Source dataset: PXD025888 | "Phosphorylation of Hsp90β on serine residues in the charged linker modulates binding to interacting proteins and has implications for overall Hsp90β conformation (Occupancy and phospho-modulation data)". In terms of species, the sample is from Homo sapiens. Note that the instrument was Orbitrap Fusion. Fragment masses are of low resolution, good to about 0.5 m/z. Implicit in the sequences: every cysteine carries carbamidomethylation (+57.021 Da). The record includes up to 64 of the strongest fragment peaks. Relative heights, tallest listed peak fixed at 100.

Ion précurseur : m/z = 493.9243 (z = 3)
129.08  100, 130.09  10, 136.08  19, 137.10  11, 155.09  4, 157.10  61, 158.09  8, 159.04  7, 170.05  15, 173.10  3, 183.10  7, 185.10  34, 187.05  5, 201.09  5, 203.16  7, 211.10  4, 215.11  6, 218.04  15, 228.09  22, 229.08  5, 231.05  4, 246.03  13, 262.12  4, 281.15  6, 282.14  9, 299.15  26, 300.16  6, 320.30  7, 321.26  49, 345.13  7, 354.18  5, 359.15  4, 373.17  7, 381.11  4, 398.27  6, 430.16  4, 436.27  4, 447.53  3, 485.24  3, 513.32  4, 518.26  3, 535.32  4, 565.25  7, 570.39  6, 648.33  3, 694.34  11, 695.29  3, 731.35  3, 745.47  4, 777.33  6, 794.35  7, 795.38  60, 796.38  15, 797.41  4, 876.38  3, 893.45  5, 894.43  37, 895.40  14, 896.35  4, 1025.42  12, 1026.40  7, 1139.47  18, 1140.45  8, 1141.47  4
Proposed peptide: GVAINMVTEEDK[+8.0142]R[+10.0083]
Estimated probability: 99%
Modified residues: a heavy SILAC label on K12 and a heavy SILAC label on R13; Formula: C48[13C]12H104N12[15N]6O22S; Theoretical neutral mass: 1478.7518 Da; Precursor mass error: -0.5 ppm; Bonds covered: 11 of 12; Protein: Eukaryotic initiation factor 4A-I (EIF4A1, P60842); Protein positions: 370-382; Organism: Homo sapiens; Order not fixed by the main ion series: G1-V2
Fragment matches:
129.08  100 [a2], 130.09  10 [unknown], 136.08  19 [unknown], 137.10  11 [unknown], 155.09  4 [unknown], 157.10  61 [b2], 158.09  8 [unknown], 159.04  7 [unknown], 170.05  15 [unknown], 173.10  3 [unknown], 183.10  7 [unknown], 185.10  34 [y1], 187.05  5 [unknown], 201.09  5 [unknown], 203.16  7 [unknown], 211.10  4 [unknown], 215.11  6 [unknown], 218.04  15 [unknown], 228.09  22 [b3], 229.08  5 [unknown], 231.05  4 [unknown], 246.03  13 [unknown], 262.12  4 [unknown], 281.15  6 [unknown], 282.14  9 [unknown], 299.15  26 [y7+++], 300.16  6 [unknown], 320.30  7 [unknown], 321.26  49 [y2], 345.13  7 [unknown], 354.18  5 [unknown], 359.15  4 [unknown], 373.17  7 [unknown], 381.11  4 [unknown], 398.27  6 [y6++], 430.16  4 [unknown], 436.27  4 [y3], 447.53  3 [unknown], 485.24  3 [unknown], 513.32  4 [y8++], 518.26  3 [unknown], 535.32  4 [unknown], 565.25  7 [y4], 570.39  6 [y9++], 648.33  3 [b12++], 694.34  11 [y5], 695.29  3 [y5 13C], 731.35  3 [unknown], 745.47  4 [unknown], 777.33  6 [y6-H2O], 794.35  7 [unknown], 795.38  60 [y6], 796.38  15 [y6 13C], 797.41  4 [unknown], 876.38  3 [y7-H2O], 893.45  5 [unknown], 894.43  37 [y7], 895.40  14 [y7 13C], 896.35  4 [unknown], 1025.42  12 [y8], 1026.40  7 [y8 13C], 1139.47  18 [y9], 1140.45  8 [y9 13C], 1141.47  4 [unknown]